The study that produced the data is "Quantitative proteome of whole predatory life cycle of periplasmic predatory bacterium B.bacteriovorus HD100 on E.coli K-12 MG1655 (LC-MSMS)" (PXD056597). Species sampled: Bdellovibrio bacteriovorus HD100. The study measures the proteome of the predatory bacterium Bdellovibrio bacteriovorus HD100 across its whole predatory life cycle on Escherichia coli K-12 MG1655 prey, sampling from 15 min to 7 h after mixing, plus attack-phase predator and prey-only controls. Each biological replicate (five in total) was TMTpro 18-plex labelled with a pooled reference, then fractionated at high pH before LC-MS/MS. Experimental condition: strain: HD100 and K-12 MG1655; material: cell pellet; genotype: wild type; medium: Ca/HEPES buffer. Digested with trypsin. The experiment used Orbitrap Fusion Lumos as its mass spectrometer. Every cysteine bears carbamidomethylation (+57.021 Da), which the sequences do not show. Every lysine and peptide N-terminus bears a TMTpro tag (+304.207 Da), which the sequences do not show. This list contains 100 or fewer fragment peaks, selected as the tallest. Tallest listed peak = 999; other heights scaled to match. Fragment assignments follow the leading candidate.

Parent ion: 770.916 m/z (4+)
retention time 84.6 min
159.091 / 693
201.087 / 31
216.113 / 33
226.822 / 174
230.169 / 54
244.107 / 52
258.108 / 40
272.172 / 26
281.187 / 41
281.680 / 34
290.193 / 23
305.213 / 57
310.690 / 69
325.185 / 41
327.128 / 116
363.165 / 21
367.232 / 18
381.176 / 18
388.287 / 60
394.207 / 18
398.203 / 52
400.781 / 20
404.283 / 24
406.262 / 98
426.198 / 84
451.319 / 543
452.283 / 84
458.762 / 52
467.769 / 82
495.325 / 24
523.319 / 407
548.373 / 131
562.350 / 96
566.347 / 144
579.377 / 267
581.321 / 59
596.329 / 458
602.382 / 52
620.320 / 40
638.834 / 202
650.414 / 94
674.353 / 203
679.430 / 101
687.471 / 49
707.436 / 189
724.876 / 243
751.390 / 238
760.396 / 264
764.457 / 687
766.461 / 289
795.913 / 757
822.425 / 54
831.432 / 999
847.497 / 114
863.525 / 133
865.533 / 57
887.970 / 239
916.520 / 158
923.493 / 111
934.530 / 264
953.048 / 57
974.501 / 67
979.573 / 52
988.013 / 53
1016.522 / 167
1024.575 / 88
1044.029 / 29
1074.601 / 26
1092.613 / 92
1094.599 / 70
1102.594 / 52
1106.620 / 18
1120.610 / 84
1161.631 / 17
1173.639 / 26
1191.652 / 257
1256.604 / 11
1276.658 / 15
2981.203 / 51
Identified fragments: 451.319 [y(1) +K], 579.377 [y(2) +Q], 290.193 [y(2)++], 650.414 [y(3) +A], 707.436 [y(4) +G], 764.457 [y(5) +G], 863.525 [y(6) +V], 1106.620 [y(8) +GW], 406.262 [b(1) +T], 602.382 [b(3) +PV], 1024.575 [b(6) +FFQ], 1161.631 [b(7) +H], 581.321 [b(7)++], 1276.658 [b(8) +D], 638.834 [b(8)++], 674.353 [b(9)++ +A], 724.876 [b(10)++ +T], 760.396 [b(11)++ +A], 795.913 [b(12)++ +A], 831.432 [b(13)++ +A], 887.970 [b(14)++ +L], 923.493 [b(15)++ +A], 988.013 [b(16)++ +E], 1016.522 [b(17)++ +G], 562.350 [y(2)-NH3], 281.680 [y(2)-NH3++], 751.390 [b(11)-H2O++], 822.425 [b(13)-H2O++], 201.087 [AE internal], 216.113 [GW-CO internal], 244.107 [GW internal], 258.108 [AEG internal], 159.091 [immonium W], 305.213 [intact tag]
Putative IDs:
- TPVFFQHDATAAALAEGWVGGAQK [99%]
PTMs: only the fixed ones | Chemical formula: C129[13C]14H216N32[15N]4O39 | Explained intensity: 62% | Cleavages seen: 20 of 23 | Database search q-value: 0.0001 | Protein match: Glucokinase (glk, Q6MNM4) | Residues: 121-144 | Taxon: Bdellovibrio bacteriovorus | Measured neutral mass: 3079.635 Da
Likely co-fragmented peptide: FAPLNSWPDNVSLDK [z=3] - 523.319 [b(2)], 566.347 [y(2)], 679.430 [y(3)], 766.461 [y(4)], 847.497 [b(5)], 865.533 [y(5)], 934.530 [b(6)], 979.573 [y(6)], 1094.599 [y(7)], 1120.610 [b(7)], 1191.652 [y(8)]